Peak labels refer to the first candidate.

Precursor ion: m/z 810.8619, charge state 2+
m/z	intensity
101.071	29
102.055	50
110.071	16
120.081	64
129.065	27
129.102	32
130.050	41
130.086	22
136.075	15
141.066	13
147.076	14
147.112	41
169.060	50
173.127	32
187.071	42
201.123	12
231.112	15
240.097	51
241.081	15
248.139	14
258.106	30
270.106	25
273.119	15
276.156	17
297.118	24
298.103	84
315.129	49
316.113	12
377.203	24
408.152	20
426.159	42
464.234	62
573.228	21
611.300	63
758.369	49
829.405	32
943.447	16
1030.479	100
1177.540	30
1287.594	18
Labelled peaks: 147.112 is y1+, 276.156 is y2+, 377.203 is y3+, 464.234 is y4+, 611.300 is y5+, 758.369 is y6+, 829.405 is y7+, 943.447 is y8+, 1030.479 is y9+, 1177.540 is y10+, 187.071 is b2+, 316.113 is b3+, 129.102 is y1-H2O+, 130.086 is y1-NH3+, 1287.594 is y11-H2O+, 169.060 is b2-H2O+, 298.103 is b3-H2O+, 426.159 is b4-H2O+, 573.228 is b5-H2O+, 102.055 is a1+, 240.097 is int EQ-H2O, 258.106 is int EQ, 273.119 is int SNA, 297.118 is int GEQ-H2O, 315.129 is int GEQ, 101.071 is immonium Q, 120.081 is immonium F
Putative peptide: EGEQFSNAFFSTEK
Est. probability: 99%
Modifications: none | Formula: C72H101N17O26 | Calculated monoisotopic mass: 1619.7104 Da | Precursor mass error: -0.7 ppm | Bond coverage: 12 of 13 | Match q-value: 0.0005 | Measured neutral mass: 1619.709 Da | Residues whose order the peaks leave open: E1-G2

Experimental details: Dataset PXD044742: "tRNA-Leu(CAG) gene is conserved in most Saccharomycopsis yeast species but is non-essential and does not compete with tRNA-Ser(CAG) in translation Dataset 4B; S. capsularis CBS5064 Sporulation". The sample analysed here came from Saccharomycopsis capsularis. Cells scraped from sporulation plates; PreOmics iST lysis, reduction, alkylation, LysC/trypsin digestion, with or without iST fractionation; C18 nanoLC (60 or 180 min) on Q Exactive, data-dependent top-12 HCD. The sample: strain: CBS 5064; material: cells; treatment: sporulation conditions; medium: YM agar; time: 24 days at 25 °C. enzyme=trypsin. Spectra were acquired on Q Exactive. These are deconvoluted peaks, so an ion of higher charge, the precursor included, can appear at its 1+ m/z.